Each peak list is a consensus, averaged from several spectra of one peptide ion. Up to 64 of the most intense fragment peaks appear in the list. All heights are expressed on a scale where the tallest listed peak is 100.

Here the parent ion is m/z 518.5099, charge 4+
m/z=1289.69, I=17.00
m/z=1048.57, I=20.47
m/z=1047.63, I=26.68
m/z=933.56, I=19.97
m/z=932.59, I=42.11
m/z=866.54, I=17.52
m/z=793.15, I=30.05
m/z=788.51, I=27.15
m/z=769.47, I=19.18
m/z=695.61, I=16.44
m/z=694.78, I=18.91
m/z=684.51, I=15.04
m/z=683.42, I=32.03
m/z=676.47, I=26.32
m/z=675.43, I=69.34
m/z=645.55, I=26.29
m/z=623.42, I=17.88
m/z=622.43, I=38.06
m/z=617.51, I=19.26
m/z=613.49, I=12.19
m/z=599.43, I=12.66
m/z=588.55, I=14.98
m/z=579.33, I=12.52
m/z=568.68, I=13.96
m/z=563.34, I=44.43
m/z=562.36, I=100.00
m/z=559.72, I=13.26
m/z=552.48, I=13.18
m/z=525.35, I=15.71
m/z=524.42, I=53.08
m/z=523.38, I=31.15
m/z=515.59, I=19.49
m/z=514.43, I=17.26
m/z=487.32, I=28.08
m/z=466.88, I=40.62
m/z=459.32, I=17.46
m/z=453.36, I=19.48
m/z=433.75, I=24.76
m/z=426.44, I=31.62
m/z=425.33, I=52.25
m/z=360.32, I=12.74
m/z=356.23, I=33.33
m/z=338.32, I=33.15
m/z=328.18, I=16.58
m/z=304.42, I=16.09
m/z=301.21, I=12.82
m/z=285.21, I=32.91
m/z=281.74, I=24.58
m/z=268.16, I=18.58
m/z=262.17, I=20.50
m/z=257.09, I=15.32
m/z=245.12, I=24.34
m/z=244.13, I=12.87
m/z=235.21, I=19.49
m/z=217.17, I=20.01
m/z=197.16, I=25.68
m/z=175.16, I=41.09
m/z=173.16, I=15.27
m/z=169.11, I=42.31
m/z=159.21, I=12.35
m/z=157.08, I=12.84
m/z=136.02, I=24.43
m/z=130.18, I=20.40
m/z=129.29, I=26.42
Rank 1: MAFHPVVGGGAN[Deamidated]GSIIHYSR 0.99
PTMs: deamidation on N12
Bond coverage: 13 of 19
Order taken from the database: M1-H4, P5-V6, G13-S14
Fragment ions: y4 = 562.36 | y5 = 675.43 | y9²⁺ = 524.42 | y3 = 425.33 | y4+i = 563.34 | y8 = 932.59 | y1 = 175.16 | y8²⁺ = 466.88 | y5²⁺ = 338.32 | b6 = 683.42 | y16²⁺ = 793.15 | b4 = 487.32 | y6 = 788.51 | y9 = 1047.63 | y5+i = 676.47 | y13²⁺ = 645.55 | y4²⁺ = 281.74 | imm. Y = 136.02 | y2 = 262.17 | y9+i = 1048.57 | y8+i = 933.56 | a4 = 459.32 | p-H2O⁴⁺ = 514.43 | y13 = 1289.69 | b6+i = 684.51 | y11²⁺ = 588.55 | y10²⁺ = 559.72 | b4²⁺ or y2-H2O = 244.13 | y11-H2O²⁺ = 579.33

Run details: Sample source (organism): Zea mays. MS2 fragmentation method: HCD. The fragment scans are low resolution (about ±0.5 m/z).